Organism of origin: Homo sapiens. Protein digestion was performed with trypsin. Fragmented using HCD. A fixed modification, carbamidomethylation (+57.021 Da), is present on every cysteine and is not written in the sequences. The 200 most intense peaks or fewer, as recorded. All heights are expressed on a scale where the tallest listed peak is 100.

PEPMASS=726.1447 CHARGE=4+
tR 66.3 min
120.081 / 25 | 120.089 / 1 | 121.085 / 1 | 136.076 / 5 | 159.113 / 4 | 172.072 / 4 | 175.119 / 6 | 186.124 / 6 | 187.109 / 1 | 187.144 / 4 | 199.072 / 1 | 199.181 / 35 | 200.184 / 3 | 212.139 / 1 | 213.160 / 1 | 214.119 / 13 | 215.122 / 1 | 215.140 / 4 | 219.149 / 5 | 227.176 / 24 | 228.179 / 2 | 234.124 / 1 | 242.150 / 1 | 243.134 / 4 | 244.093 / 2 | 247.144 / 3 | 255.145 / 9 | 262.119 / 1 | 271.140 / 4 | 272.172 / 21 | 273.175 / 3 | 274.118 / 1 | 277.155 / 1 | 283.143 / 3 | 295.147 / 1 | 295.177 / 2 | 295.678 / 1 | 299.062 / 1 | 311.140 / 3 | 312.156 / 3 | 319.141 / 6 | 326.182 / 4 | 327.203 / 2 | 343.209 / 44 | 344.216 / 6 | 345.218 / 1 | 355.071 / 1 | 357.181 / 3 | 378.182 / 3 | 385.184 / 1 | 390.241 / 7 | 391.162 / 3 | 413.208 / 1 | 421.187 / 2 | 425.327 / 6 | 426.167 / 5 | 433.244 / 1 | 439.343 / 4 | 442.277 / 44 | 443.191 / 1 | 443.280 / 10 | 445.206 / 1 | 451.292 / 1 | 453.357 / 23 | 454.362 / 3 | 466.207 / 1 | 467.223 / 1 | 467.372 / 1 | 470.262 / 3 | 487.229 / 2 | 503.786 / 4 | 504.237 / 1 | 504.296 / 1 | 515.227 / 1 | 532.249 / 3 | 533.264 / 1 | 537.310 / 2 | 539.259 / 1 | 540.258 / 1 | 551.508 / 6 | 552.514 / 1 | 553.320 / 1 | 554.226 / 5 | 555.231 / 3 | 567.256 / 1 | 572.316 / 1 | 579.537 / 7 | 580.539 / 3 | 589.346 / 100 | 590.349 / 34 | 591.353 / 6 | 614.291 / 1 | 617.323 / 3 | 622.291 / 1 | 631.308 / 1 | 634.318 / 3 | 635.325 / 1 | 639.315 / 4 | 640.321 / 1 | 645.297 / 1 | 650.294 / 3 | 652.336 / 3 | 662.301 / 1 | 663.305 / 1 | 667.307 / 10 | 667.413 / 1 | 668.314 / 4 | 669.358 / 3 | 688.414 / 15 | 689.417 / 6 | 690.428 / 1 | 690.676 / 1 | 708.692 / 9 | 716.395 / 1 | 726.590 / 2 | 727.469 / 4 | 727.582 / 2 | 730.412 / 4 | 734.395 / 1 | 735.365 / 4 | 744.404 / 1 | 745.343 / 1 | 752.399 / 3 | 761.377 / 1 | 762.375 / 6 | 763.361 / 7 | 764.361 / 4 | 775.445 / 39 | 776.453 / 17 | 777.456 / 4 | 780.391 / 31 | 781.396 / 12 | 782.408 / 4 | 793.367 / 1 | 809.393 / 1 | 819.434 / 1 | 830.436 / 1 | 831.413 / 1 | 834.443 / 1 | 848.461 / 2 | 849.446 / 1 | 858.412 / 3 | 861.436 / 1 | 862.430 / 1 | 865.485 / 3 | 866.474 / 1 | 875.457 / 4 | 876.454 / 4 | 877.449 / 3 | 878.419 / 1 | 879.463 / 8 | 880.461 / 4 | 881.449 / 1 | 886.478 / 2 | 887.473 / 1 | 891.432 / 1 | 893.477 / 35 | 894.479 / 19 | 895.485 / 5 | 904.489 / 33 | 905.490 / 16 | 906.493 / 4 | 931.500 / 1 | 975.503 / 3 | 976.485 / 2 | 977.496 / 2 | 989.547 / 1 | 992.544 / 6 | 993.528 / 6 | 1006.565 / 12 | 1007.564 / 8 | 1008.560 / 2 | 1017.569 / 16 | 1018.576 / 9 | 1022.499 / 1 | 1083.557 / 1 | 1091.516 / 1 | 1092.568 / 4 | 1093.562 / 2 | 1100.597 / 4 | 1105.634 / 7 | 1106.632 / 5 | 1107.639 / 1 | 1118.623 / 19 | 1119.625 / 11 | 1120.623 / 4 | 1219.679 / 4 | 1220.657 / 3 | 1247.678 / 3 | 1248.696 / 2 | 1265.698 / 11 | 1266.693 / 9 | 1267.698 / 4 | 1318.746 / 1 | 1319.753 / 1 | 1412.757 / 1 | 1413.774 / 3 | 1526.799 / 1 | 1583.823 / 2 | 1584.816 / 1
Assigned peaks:
175.119,y_1 +R
272.172,y_2 +P
343.209,y_3 +A
442.277,y_4 +V
589.346,y_5 +F
295.177,y_5^2+
688.414,y_6 +V
775.445,y_7 +S
904.489,y_8 +E
1017.569,y_9 +L
1118.623,y_10 +T
1265.698,y_11 +F
1412.757,y_12 +F
1526.799,y_13 +N
1583.823,y_14 +G
227.176,b_2 +II
390.241,b_3 +Y
537.310,b_4 +F
652.336,b_5 +D
780.391,b_6 +Q
893.477,b_7 +I
1006.565,b_8 +L
1105.634,b_9 +V
1219.679,b_10 +N
1318.746,b_11 +V
255.145,y_2-NH3
326.182,y_3-NH3
572.316,y_5-NH3
886.478,y_8-H2O
1247.678,y_11-H2O
634.318,b_5-H2O
762.375,b_6-H2O
763.361,b_6-NH3
876.454,b_7-NH3
199.181,a_2
752.399,a_6
865.485,a_7
159.113,int SV-CO
172.072,int GN
186.124,int VN-CO
187.109,int SV
187.144,int TL-CO
213.160,int LV
214.119,int VN
215.140,int TL
219.149,int VF-CO
234.124,int NF-CO
242.150,int QI
243.134,int LE
244.093,int DQ
247.144,int VF
262.119,int NF
271.140,int NVG
277.155,int IY
283.143,int YF-CO
295.147,int FF
311.140,int YF
319.141,int GNF
327.203,int LVN
385.184,int NVGN
391.162,int FDQ
426.167,int YFD
433.244,int SVFV
466.207,int GNFF
470.262,int DQIL
554.226,int YFDQ
120.081,F immonium
136.076,Y immonium
121.085,F immonium 13C
200.184,a_2 13C
215.122,int VN 13C
228.179,b_2 13C
273.175,y_2 13C
295.678,y_5^2+ 13C
443.280,y_4 13C
555.231,int YFDQ 13C
590.349,y_5 13C
591.353,y_5 13C2
635.325,b_5-H2O 13C
689.417,y_6 13C
764.361,b_6-NH3 13C
776.453,y_7 13C
777.456,y_7 13C2
781.396,b_6 13C
894.479,b_7 13C
895.485,b_7 13C2
905.490,y_8 13C
906.493,y_8 13C2
1007.564,b_8 13C
1008.560,b_8 13C2
1018.576,y_9 13C
1106.632,b_9 13C
1107.639,b_9 13C2
1119.625,y_10 13C
1120.623,y_10 13C2
1266.693,y_11 13C
1267.698,y_11 13C2
1319.753,b_11 13C
1584.816,y_14 13C
Assignment: IIYFDQILVNVGNFFTLESVFVAPR
Reliability: near certain, 99%
Formula: C140H209N31O36; Calculated monoisotopic mass: 2900.5477 Da; Protein match: Cerebellin-4 (CBLN4, Q9NTU7); Taxon: Homo sapiens; Order not shown by the fragments: none